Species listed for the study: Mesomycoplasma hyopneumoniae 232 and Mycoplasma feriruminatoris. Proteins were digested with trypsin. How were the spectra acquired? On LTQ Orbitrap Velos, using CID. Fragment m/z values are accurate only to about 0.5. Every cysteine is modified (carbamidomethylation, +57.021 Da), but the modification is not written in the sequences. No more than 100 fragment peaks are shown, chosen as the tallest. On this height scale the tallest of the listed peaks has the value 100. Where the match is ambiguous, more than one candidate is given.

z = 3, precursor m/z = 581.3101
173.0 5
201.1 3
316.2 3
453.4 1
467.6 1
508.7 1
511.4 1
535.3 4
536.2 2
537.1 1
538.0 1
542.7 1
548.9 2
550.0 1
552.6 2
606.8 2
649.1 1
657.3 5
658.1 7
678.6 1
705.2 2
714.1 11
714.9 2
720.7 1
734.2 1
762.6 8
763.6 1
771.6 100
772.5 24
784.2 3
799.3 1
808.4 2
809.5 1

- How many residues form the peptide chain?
  Number of residues: 14.

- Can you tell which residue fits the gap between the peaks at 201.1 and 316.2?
  The two peaks differ by 115.1; this matches aspartate (D), residue mass 115.0.

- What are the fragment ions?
  535.3: y4, 808.4: y6 +SW, 657.3: y10^2, 714.1: y11^2 +L, 771.6: y12^2 +D, 201.1: b2 +SL, 316.2: b3 +D, 173.0: a2, 809.5: y6 iso1

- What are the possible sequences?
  {"SLDLTKFESWFIQK": 0.99}

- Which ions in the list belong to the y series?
  y4, y6, y10, y11 and y12.